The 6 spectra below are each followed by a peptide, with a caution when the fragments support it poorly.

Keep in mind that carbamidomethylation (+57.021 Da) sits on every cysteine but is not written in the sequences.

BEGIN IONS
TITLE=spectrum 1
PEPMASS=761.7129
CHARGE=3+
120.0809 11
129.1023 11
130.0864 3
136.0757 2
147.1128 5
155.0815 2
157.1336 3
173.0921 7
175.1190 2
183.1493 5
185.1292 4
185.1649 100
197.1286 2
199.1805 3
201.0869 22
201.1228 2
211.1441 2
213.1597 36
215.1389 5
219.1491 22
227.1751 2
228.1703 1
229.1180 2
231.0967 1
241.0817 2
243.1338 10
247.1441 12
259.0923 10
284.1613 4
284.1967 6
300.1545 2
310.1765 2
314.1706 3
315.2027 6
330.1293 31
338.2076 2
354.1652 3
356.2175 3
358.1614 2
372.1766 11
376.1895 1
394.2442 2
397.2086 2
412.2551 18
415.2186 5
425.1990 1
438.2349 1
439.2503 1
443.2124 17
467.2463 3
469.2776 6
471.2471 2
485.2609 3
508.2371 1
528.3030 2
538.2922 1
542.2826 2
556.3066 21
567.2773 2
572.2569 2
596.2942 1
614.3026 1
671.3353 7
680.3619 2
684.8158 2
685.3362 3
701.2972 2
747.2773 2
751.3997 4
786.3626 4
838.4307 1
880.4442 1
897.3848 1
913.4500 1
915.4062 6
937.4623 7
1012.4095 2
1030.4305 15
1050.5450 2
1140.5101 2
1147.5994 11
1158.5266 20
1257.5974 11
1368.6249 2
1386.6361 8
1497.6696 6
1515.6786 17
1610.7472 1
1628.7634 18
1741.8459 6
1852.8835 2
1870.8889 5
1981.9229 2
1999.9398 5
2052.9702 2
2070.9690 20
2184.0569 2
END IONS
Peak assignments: [(147.1128, "y1"), (315.2027, "y3"), (412.2551, "y4"), (469.2776, "y5"), (556.3066, "y6"), (671.3353, "y7"), (786.3626, "y8"), (915.4062, "y9"), (1030.4305, "y10"), (1158.5266, "y11"), (1257.5974, "y12"), (1386.6361, "y13"), (1515.6786, "y14"), (1628.7634, "y15"), (1741.8459, "y16"), (1870.8889, "y17"), (1999.9398, "y18"), (2070.9690, "y19"), (2184.0569, "y20"), (213.1597, "b2"), (284.1967, "b3"), (542.2826, "b5"), (129.1023, "y1-H2O"), (130.0864, "y1-NH3"), (201.1228, "y2-NH3"), (394.2442, "y4-H2O"), (1140.5101, "y11-H2O"), (1368.6249, "y13-H2O"), (684.8158, "y13-H2O++"), (1497.6696, "y14-H2O"), (1610.7472, "y15-H2O"), (1852.8835, "y17-H2O"), (1981.9229, "y18-H2O"), (2052.9702, "y19-H2O"), (185.1649, "a2"), (155.0815, "internal GP"), (157.1336, "internal IA-CO"), (173.0921, "internal AE-CO"), (185.1292, "internal IA"), (199.1805, "internal II-CO"), (201.0869, "internal AE"), (215.1389, "internal EI-CO"), (227.1751, "internal II"), (228.1703, "internal VK"), (229.1180, "internal EV"), (231.0967, "internal EE-CO"), (241.0817, "internal EE-H2O"), (243.1338, "internal EI"), (259.0923, "internal EE"), (314.1706, "internal IAE"), (330.1293, "internal AEE"), (338.2076, "internal EII-H2O"), (354.1652, "internal EEI-H2O"), (356.2175, "internal EII"), (358.1614, "internal EEV"), (372.1766, "internal EEI"), (443.2124, "internal IAEE"), (471.2471, "internal IEEV"), (485.2609, "internal EEII")]
Interpretation: VIAEEIIEEVKDEDDSGPPAK
Probability correct: 0.99
Calculated monoisotopic mass: 2282.1166 Da
Precursor error: +0.1 ppm
Bonds covered: 19 of 20
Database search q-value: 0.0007

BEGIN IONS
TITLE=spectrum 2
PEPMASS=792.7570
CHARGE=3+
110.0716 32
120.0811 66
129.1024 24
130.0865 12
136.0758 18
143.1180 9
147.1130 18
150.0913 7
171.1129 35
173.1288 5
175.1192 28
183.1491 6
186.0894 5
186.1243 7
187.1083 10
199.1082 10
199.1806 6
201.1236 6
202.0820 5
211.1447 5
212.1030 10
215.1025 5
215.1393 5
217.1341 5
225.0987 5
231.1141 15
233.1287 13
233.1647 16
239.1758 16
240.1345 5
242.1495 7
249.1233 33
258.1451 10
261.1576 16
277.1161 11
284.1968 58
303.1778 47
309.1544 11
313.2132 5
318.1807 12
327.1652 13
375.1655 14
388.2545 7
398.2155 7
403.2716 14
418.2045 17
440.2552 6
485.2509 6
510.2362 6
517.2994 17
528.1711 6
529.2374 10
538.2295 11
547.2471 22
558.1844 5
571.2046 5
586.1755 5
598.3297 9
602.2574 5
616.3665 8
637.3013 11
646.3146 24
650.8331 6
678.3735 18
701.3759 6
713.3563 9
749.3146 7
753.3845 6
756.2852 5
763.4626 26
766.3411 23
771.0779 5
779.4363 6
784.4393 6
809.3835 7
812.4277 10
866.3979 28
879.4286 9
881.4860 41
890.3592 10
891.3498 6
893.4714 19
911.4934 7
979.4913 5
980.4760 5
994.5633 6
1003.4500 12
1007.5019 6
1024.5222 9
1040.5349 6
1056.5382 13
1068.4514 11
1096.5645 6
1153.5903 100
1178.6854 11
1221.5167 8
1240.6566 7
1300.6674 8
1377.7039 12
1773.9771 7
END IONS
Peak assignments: [(147.1130, "y1"), (261.1576, "y2"), (398.2155, "y3"), (485.2509, "y4"), (598.3297, "y5"), (713.3563, "y6"), (812.4277, "y7"), (911.4934, "y8"), (1040.5349, "y9"), (1240.6566, "y11"), (1377.7039, "y12"), (1773.9771, "y16"), (277.1161, "b2"), (129.1024, "y1-H2O"), (130.0865, "y1-NH3"), (893.4714, "y8-H2O"), (249.1233, "a2"), (284.1968, "internal LLG"), (309.1544, "internal PTQ-H2O"), (327.1652, "internal PTQ"), (110.0716, "imm(H)"), (120.0811, "imm(F)")]
Interpretation: EFPTQLLGLHSLEVVDLSHNK
Probability correct: 0.99
Calculated monoisotopic mass: 2375.2485 Da
Precursor error: +0.3 ppm
Bonds covered: 13 of 20
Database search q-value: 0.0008

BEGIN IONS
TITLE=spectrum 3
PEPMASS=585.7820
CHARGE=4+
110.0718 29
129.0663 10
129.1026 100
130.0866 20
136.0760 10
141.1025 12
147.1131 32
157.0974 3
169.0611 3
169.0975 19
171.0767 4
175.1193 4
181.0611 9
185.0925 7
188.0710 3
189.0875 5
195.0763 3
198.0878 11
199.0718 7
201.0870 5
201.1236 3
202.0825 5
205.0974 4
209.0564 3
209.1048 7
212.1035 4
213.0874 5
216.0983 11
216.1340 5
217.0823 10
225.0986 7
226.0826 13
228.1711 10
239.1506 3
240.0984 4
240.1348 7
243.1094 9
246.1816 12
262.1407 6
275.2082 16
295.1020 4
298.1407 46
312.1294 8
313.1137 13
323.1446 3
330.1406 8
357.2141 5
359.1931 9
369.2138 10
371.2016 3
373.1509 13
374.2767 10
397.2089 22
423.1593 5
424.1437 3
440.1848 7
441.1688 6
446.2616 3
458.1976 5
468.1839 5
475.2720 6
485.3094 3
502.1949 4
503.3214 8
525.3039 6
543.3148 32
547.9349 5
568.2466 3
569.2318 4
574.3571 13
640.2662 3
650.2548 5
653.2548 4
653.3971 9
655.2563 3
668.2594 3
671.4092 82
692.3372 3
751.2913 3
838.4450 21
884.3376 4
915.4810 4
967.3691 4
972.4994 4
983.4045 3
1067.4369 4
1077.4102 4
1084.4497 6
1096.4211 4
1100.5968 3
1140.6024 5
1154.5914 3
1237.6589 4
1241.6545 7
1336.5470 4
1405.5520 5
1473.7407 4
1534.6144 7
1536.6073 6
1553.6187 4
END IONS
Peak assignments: no ion series assigned
Interpretation: none found

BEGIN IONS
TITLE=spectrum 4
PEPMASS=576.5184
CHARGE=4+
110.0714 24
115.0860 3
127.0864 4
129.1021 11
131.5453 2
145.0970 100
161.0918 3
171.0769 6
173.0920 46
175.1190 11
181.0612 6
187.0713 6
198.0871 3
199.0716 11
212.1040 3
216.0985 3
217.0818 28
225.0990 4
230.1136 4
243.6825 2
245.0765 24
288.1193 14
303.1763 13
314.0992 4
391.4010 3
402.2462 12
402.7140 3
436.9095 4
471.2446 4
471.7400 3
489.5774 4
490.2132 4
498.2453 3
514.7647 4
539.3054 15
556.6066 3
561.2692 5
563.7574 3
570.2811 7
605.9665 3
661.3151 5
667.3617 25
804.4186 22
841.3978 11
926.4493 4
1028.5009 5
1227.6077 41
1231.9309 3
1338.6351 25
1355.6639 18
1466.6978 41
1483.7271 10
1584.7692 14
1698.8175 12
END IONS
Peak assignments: [(175.1190, "y1"), (303.1763, "y3"), (402.2462, "y4"), (539.3054, "y5"), (667.3617, "y6"), (804.4186, "y7"), (402.7140, "y7++"), (471.2446, "y8++"), (514.7647, "y9++"), (1227.6077, "y11"), (1355.6639, "y12"), (1483.7271, "y13"), (1584.7692, "y14"), (1698.8175, "y15"), (173.0920, "b2"), (288.1193, "b3"), (570.2811, "y10-NH3++"), (1338.6351, "y12-NH3"), (1466.6978, "y13-NH3"), (841.3978, "y15-NH3++"), (145.0970, "a2"), (187.0713, "internal AD"), (198.0871, "internal TN-H2O"), (199.0716, "internal ES-H2O"), (212.1040, "internal TQ-H2O"), (216.0985, "internal TN"), (217.0818, "internal ES"), (225.0990, "internal SH"), (230.1136, "internal TQ"), (245.0765, "internal DE"), (490.2132, "internal QSHH"), (110.0714, "imm(H)")]
Interpretation: TADESTNTQQAQSHHQHVGAR
Probability correct: 0.99
Calculated monoisotopic mass: 2302.0435 Da
Precursor error: +0.4 ppm
Bonds covered: 15 of 20
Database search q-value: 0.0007

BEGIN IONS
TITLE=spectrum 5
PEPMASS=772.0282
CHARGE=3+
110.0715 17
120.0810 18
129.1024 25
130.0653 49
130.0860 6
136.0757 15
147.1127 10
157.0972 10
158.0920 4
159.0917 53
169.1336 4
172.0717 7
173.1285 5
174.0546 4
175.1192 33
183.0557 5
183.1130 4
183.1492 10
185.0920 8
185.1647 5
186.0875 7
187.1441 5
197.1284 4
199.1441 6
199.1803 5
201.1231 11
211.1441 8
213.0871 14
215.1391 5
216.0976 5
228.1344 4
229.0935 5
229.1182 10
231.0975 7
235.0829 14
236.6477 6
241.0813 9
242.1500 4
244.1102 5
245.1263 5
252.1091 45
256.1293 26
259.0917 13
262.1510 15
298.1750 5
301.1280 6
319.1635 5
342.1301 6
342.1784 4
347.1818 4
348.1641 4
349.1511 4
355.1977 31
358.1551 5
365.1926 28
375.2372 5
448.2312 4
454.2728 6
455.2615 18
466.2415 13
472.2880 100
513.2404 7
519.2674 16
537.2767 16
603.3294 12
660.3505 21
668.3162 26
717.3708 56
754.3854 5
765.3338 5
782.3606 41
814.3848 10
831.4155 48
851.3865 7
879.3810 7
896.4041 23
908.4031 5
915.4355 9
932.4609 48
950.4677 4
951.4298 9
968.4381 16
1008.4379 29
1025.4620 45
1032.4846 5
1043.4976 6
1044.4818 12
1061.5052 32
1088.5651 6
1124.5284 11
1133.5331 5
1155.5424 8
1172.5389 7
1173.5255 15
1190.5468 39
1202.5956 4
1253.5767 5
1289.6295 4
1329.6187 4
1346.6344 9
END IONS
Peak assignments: [(175.1192, "y1"), (262.1510, "y2"), (375.2372, "y3"), (472.2880, "y4"), (236.6477, "y4++"), (603.3294, "y5"), (660.3505, "y6"), (717.3708, "y7"), (831.4155, "y8"), (932.4609, "y9"), (1061.5052, "y10"), (1190.5468, "y11"), (1346.6344, "y13"), (252.1091, "b2"), (365.1926, "b3"), (466.2415, "b4"), (537.2767, "b5"), (668.3162, "b6"), (782.3606, "b7"), (968.4381, "b8"), (1025.4620, "b9"), (513.2404, "b9++"), (1124.5284, "b10"), (1253.5767, "b11"), (158.0920, "y1-NH3"), (245.1263, "y2-NH3"), (454.2728, "y4-H2O"), (455.2615, "y4-NH3"), (228.1344, "y4-NH3++"), (814.3848, "y8-NH3"), (915.4355, "y9-NH3"), (1043.4976, "y10-H2O"), (1044.4818, "y10-NH3"), (1172.5389, "y11-H2O"), (1173.5255, "y11-NH3"), (1329.6187, "y13-NH3"), (235.0829, "b2-NH3"), (347.1818, "b3-H2O"), (348.1641, "b3-NH3"), (448.2312, "b4-H2O"), (519.2674, "b5-H2O"), (765.3338, "b7-NH3"), (1008.4379, "b9-NH3"), (129.1024, "internal GV-CO"), (157.0972, "internal GV"), (172.0717, "internal NG"), (173.1285, "internal LS-CO"), (183.1130, "internal LS-H2O"), (183.1492, "internal PL-CO"), (187.1441, "internal LT-CO"), (197.1284, "internal LT-H2O"), (201.1231, "internal LS"), (211.1441, "internal PL"), (213.0871, "internal ET-H2O"), (215.1391, "internal LT"), (216.0976, "internal TN"), (229.0935, "internal NGG"), (229.1182, "internal VE"), (231.0975, "internal ET"), (241.0813, "internal EE-H2O"), (244.1102, "internal WG"), (259.0917, "internal EE"), (298.1750, "internal PLS"), (301.1280, "internal NW"), (110.0715, "imm(H)"), (159.0917, "imm(W)")]
Interpretation: NHLTAMNWGVEETNGGMPLSR
Probability correct: 0.99
Calculated monoisotopic mass: 2313.0630 Da
Precursor error: -0.1 ppm
Bonds covered: 19 of 20
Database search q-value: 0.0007

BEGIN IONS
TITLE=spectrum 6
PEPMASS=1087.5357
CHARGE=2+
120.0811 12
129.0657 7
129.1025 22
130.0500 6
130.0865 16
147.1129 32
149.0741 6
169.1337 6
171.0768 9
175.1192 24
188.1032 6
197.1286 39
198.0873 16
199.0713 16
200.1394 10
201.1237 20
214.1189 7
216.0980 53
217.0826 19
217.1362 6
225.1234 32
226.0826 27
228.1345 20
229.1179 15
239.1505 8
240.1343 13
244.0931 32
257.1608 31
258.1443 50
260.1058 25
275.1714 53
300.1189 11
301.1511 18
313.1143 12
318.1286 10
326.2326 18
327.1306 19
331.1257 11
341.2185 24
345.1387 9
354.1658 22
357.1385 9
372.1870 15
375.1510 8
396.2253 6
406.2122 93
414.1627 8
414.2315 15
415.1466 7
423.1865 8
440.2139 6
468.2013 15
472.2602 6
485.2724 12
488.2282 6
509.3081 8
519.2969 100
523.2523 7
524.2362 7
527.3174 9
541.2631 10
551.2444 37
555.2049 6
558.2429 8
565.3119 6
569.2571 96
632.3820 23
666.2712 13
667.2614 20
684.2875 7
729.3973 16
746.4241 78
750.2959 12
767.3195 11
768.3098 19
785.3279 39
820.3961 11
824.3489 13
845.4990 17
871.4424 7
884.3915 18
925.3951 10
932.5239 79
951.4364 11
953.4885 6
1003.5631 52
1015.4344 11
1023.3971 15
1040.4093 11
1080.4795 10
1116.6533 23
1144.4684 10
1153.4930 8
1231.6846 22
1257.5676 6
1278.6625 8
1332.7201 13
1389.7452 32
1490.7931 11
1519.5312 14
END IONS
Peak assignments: [(147.1129, "y1"), (275.1714, "y2"), (406.2122, "y3"), (519.2969, "y4"), (632.3820, "y5"), (746.4241, "y6"), (845.4990, "y7"), (932.5239, "y8"), (1003.5631, "y9"), (1116.6533, "y10"), (1231.6846, "y11"), (1332.7201, "y12"), (1389.7452, "y13"), (1490.7931, "y14"), (225.1234, "b2"), (354.1658, "b3"), (569.2571, "b5"), (684.2875, "b6"), (785.3279, "b7"), (129.1025, "y1-H2O"), (130.0865, "y1-NH3"), (257.1608, "y2-H2O"), (258.1443, "y2-NH3"), (729.3973, "y6-NH3"), (551.2444, "b5-H2O"), (666.2712, "b6-H2O"), (667.2614, "b6-NH3"), (767.3195, "b7-H2O"), (768.3098, "b7-NH3"), (824.3489, "b8-H2O"), (925.3951, "b9-H2O"), (1040.4093, "b10-H2O"), (1153.4930, "b11-H2O"), (197.1286, "a2"), (541.2631, "a5"), (188.1032, "internal NT-CO"), (198.0873, "internal NT-H2O"), (199.0713, "internal TD-H2O"), (200.1394, "internal NI-CO"), (201.1237, "internal DL-CO"), (214.1189, "internal VN"), (216.0980, "internal NT"), (217.0826, "internal TD"), (226.0826, "internal EN-H2O"), (228.1345, "internal NI"), (229.1179, "internal DL"), (244.0931, "internal EN"), (260.1058, "internal MQ"), (300.1189, "internal TDT-H2O"), (301.1511, "internal SVN"), (313.1143, "internal NTD-H2O"), (318.1286, "internal TDT"), (327.1306, "internal ENT-H2O"), (331.1257, "internal NTD"), (341.2185, "internal NIL"), (345.1387, "internal ENT"), (372.1870, "internal ASVN"), (375.1510, "internal TDTG"), (472.2602, "internal NILM")]
Interpretation: [-17.0265]-QIENTDTGTDLASVNILMQK
Probability correct: 0.99
Calculated monoisotopic mass: 2173.0573 Da
Precursor error: -0.2 ppm
Bonds covered: 17 of 19
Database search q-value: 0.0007

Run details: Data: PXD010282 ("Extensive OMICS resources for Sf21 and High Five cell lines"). The study's record names Spodoptera frugiperda and Trichoplusia ni. Proteolytic enzyme: trypsin. Charge deconvolution was applied to those fragments whose charge was readable.